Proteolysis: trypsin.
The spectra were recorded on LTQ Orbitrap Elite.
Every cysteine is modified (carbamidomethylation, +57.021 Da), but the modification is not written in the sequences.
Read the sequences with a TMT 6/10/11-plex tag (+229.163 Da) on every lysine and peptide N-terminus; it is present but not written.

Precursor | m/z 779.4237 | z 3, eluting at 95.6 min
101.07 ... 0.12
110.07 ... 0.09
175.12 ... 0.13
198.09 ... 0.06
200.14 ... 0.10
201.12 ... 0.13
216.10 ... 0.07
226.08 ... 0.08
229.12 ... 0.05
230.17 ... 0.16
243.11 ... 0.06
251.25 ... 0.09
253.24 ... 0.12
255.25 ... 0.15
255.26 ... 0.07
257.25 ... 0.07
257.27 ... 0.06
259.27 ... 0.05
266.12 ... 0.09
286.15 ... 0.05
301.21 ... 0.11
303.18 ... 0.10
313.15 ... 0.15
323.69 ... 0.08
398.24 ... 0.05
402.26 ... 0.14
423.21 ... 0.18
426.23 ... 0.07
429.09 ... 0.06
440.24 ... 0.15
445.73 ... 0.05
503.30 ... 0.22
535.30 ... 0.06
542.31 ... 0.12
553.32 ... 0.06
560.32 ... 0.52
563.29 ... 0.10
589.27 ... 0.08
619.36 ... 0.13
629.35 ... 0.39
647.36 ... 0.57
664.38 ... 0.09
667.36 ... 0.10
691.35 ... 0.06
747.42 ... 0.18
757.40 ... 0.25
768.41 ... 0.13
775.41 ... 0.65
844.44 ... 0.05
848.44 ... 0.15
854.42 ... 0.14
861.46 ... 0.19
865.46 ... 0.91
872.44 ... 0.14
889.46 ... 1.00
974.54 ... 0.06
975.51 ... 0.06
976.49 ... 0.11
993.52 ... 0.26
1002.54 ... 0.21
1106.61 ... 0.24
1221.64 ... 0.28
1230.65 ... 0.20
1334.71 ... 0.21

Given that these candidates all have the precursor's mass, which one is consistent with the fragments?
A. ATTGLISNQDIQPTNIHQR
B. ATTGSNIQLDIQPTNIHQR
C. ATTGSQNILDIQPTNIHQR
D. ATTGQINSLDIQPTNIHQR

ATTGSQNILDIQPTNIHQR (C). Compare the matched b and y ions: 15 for A, 18 for B, 20 for C and 17 for D.

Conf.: 0.99
Marked peaks:
175.12  y1 +R
303.18  y2 +Q
440.24  y3 +H
553.32  y4 +I
667.36  y5 +N
768.41  y6 +T
865.46  y7 +P
993.52  y8 +Q
1106.61  y9 +I
1221.64  y10 +D
1334.71  y11 +L
301.21  b1 +A
402.26  b2 +T
503.30  b3 +T
560.32  b4 +G
647.36  b5 +S
775.41  b6 +Q
889.46  b7 +N
1002.54  b8 +I
1230.65  b10 +LD
286.15  y2-NH3
423.21  y3-NH3
848.44  y7-NH3
975.51  y8-H2O
976.49  y8-NH3
542.31  b4-H2O
629.35  b5-H2O
757.40  b6-H2O
872.44  b7-NH3
619.36  a5
747.42  a6
861.46  a7
974.54  a8
198.09  internal SQ-H2O
201.12  internal LD-CO
216.10  internal SQ
229.12  internal LD
243.11  internal QN
266.12  internal HQ
313.15  internal PTN
426.23  internal PTNI
563.29  internal PTNIH
691.35  internal PTNIHQ
110.07  Imm-H
230.17  tag ion